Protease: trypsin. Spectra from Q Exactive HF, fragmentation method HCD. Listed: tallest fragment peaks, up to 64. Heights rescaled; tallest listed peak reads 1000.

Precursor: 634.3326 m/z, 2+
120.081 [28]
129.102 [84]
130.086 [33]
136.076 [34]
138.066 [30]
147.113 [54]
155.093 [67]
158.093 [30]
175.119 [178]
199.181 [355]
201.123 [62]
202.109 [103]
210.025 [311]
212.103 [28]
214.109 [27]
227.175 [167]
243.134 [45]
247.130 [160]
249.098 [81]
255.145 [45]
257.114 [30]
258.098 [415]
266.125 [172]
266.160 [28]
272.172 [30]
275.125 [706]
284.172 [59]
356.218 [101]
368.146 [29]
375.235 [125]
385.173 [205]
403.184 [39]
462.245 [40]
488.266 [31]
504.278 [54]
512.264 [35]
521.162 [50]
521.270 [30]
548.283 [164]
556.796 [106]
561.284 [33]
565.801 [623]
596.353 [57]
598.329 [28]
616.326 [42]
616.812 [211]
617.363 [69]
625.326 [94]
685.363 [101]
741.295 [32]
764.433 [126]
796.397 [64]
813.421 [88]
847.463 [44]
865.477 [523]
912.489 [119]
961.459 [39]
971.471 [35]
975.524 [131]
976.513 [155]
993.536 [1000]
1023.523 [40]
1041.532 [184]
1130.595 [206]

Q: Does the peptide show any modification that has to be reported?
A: No, none to report.

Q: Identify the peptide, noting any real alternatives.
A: {"HHQTFLESIR": "high"}

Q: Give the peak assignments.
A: 993.536 (y8), 275.125 (b2), 565.801 (y9^2+), 865.477 (y7), 1130.595 (y9), 385.173 (b3-18), 175.119 (y1), 266.125 (HQ internal), 247.130 (a2), 976.513 (y8-17), 975.524 (y8-18), 764.433 (y6), 375.235 (y3), 556.796 (y9-18^2+), 625.326 (p-18^2+), 617.363 (y5), 201.123 (SI internal), 504.278 (y4), 243.134 (LE internal), 847.463 (y7-18), 403.184 (b3), 488.266 (y8-18^2+), 158.093 (y1-17), 257.114 (b2-18), 120.081 (imm F)

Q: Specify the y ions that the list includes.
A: y1, y3, y4, y5, y6, y7, y8 and y9.

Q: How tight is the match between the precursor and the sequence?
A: Calculated m/z 634.3307 implies an error of +2.9 ppm.

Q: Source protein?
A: ATPase family AAA domain-containing protein 3C (ATAD3C, Q5T2N8), residues 42 to 51.

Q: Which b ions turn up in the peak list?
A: b2 and b3.